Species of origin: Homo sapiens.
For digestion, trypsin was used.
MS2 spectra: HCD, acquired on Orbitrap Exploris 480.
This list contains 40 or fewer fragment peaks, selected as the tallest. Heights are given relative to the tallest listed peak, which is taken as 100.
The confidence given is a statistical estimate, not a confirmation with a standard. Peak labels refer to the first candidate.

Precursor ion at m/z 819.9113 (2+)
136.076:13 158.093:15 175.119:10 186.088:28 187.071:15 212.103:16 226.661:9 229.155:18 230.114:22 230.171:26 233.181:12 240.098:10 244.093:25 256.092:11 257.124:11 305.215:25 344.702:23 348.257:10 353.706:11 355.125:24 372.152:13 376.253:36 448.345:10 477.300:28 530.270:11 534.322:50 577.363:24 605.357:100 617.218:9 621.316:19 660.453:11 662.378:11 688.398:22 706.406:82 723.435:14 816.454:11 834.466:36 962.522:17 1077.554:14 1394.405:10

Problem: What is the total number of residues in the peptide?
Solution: Residues: 14.

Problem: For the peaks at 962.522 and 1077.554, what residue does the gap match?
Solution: The observed gap, 115.032, agrees with the residue mass of aspartate (D), 115.027.

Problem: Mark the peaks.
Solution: 376.253 -> b1, 477.300 -> b2, 534.322 -> b3, 605.357 -> b4, 706.406 -> b5, 834.466 -> b6, 962.522 -> b7, 1077.554 -> b8, 688.398 -> b5-H2O, 816.454 -> b6-H2O, 348.257 -> a1, 577.363 -> a4, 158.093 -> int(AN-CO), 186.088 -> int(AN), 187.071 -> int(DA), 212.103 -> int(TQ-H2O), 230.114 -> int(TQ), 244.093 -> int(QD), 257.124 -> int(QQ), 372.152 -> int(QQD), 305.215 -> intact tag

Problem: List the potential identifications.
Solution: (+304.21)-ATGATQQDANASSL
ID confidence: firm, 99%